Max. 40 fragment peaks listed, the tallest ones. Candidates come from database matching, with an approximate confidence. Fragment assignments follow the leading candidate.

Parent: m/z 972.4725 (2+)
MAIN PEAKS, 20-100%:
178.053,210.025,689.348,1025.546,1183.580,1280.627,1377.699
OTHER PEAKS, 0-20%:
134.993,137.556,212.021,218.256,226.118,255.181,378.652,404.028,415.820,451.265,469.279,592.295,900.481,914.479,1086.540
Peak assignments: no assignments
Rank 1: no peptide assigned
Observed mass: 1942.930 Da

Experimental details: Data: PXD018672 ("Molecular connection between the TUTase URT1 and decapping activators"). Sample origin: Arabidopsis thaliana.